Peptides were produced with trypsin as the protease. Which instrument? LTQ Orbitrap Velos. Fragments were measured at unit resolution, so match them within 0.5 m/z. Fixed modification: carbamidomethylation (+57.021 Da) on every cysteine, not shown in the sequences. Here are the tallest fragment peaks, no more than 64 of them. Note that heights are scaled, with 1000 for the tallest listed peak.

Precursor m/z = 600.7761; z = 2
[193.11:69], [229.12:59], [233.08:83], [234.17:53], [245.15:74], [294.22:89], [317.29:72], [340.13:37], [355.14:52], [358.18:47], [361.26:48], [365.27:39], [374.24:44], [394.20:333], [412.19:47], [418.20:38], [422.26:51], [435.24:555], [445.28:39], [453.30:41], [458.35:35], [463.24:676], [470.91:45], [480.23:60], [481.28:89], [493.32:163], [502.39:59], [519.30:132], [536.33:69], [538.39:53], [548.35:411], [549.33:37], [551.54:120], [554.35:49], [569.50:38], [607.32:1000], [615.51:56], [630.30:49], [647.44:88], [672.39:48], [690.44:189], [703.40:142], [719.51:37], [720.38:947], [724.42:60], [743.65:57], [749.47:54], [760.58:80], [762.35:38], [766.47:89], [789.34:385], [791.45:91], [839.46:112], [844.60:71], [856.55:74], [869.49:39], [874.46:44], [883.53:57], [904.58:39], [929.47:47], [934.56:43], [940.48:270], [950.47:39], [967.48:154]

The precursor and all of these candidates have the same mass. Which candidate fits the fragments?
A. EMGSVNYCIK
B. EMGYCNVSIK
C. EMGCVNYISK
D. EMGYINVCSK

Option: D; peptide: EMGYINVCSK. The b and y ions that match come to 4 for A, 6 for B, 6 for C and 11 for D.

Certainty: firm
Fragment annotation:
a2	233.08
y2	234.17
y3	394.20
a4	453.30
b4-H2O	463.24
b4	481.28
y4	493.32
y9++	536.33
y5	607.32
b6-H2O	690.44
y6-NH3	703.40
y6	720.38
b7-H2O	789.34
y7	883.53
y8	940.48
b8-NH3	950.47
b8	967.48